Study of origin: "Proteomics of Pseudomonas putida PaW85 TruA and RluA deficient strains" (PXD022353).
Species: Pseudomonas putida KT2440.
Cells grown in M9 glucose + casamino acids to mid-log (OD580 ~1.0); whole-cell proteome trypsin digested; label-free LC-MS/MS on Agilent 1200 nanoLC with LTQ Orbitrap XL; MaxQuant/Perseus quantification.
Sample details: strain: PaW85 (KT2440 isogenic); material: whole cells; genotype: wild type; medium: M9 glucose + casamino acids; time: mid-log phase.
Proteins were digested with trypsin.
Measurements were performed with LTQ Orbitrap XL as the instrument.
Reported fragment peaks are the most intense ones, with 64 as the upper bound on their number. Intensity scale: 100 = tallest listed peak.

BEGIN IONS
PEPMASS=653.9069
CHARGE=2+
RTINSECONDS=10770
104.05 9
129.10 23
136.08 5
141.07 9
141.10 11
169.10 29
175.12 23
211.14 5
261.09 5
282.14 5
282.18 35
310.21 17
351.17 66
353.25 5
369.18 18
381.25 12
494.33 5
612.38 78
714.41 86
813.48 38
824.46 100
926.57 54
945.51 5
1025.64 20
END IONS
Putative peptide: APLVLVPVTLER (prob. 99%)
Modified residues: none | Chemical formula: C61H107N15O16 | Error: -2.1 ppm | Share of listed intensity explained: 51% | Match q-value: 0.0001 | Precursor neutral mass: 1305.799 Da
Assignments: a2 at 141.10; b2 at 169.10; y1 at 175.12; int(PL) at 211.14; b3 at 282.18; int(PLV) at 310.21; a4 at 353.25; b4 at 381.25; b5 at 494.33; y6 at 714.41; y7 at 813.48; y8 at 926.57; y9 at 1025.64